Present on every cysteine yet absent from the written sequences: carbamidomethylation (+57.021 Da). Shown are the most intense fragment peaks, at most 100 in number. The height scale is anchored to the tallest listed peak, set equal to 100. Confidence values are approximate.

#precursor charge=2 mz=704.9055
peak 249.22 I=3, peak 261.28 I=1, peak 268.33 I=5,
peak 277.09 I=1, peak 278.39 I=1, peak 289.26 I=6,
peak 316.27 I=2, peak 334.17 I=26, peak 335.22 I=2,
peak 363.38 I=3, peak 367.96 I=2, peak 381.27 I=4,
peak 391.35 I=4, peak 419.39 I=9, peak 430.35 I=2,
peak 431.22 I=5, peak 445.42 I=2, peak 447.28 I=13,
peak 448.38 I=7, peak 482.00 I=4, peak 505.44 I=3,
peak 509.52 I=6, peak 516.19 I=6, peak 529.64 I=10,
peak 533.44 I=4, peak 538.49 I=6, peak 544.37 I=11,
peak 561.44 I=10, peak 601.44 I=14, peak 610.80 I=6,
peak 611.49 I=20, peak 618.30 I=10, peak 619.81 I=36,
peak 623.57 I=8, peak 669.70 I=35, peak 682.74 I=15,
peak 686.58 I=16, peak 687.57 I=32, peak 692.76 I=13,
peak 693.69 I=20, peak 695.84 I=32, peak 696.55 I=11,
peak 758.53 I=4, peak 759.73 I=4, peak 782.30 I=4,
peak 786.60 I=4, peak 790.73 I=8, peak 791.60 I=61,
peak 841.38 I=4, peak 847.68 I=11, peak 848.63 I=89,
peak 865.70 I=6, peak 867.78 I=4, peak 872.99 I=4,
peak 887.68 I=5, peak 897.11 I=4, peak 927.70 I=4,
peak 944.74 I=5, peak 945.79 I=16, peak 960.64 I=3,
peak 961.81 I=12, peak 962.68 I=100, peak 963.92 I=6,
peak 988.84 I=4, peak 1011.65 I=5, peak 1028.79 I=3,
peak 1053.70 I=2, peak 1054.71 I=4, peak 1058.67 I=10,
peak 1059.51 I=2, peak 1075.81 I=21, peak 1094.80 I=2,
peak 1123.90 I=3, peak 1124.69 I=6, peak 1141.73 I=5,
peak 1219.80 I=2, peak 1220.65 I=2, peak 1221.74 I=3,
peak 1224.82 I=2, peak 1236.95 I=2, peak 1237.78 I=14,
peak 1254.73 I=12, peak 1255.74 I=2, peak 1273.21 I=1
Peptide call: GLYINGPANQLLK(+8)
Confidence: about even, 50%
Lower-ranked matches: GLYINGPANQLIK(+8), about even, 50%
These differ only by I and L, which have the same mass.
Measured neutral mass: 1407.796 Da
Fragment annotation for the first candidate:
268.33	y2
316.27	b3-H2O
334.17	b3
363.38	y3-H2O
381.27	y3
419.39	a4
447.28	b4
482.00	y9^2
509.52	y4
533.44	a5
538.49	y10^2
544.37	b5-NH3
561.44	b5
601.44	b6-NH3
618.30	b6
619.81	y11^2
623.57	y5
695.84	parent-H2O^2
758.53	a8
786.60	b8
791.60	y7
848.63	y8
962.68	y9
1011.65	b10-NH3
1028.79	b10
1058.67	y10-NH3
1059.51	y10-NH3 isotope
1075.81	y10
1124.69	b11-NH3
1141.73	b11
1221.74	y11-NH3
1237.78	b12-NH3
1254.73	b12
1255.74	b12 isotope

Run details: Species sampled: Staphylococcus aureus subsp. aureus str. Newman. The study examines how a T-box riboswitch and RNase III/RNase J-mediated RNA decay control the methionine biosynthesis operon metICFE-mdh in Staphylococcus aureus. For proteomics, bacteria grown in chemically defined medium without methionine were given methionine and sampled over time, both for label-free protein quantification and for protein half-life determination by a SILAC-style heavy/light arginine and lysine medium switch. The sample: strain: Newman; material: cells; medium: chemically defined medium without methionine; treatment: methionine addition after methionine deprivation; dose: 10 mM methionine. Digest: trypsin. The fragment scans are low resolution (about ±0.5 m/z).